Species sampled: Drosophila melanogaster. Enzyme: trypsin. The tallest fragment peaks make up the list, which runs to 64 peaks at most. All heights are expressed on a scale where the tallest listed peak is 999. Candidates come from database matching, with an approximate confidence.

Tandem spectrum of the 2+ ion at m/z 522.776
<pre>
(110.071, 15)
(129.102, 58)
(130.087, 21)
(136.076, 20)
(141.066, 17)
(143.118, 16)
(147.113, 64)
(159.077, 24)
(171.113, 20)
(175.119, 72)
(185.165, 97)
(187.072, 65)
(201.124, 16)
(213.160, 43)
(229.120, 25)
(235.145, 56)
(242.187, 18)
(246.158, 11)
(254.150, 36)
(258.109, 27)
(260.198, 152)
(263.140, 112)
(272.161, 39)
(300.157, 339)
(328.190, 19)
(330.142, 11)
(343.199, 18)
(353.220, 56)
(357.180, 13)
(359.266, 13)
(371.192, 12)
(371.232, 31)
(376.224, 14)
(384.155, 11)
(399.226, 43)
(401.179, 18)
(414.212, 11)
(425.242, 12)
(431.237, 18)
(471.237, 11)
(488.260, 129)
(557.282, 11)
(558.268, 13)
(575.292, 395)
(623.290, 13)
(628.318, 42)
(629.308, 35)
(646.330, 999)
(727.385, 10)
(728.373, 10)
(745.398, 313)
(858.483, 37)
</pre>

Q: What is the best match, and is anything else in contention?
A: {"ADLVASGNAAR": 0.99}

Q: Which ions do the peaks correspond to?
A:
ion	m/z
y1	175.119
y2	246.158
y4	431.237
y5	488.260
y6	575.292
y7	646.330
y8	745.398
y9	858.483
b2	187.072
b3	300.157
b4	399.226
y4-NH3	414.212
y5-NH3	471.237
y6-NH3	558.268
y7-H2O	628.318
y7-NH3	629.308
y8-H2O	727.385
y8-NH3	728.373
a2	159.077
a3	272.161
a4	371.232
internal VA-CO	143.118
internal VA	171.113
internal LV-CO	185.165
internal DL-CO	201.124
internal LV	213.160
internal DL	229.120
internal DLV	328.190
internal ASGN	330.142

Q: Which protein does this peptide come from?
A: RE74585p (Dmel\CG9775, Q9VN39), residues 113 to 123.

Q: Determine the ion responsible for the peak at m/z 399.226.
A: The peak at m/z 399.226 belongs to b4, i.e. the first 4 residues (ADLV), charge 1+.

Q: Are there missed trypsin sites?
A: It has none.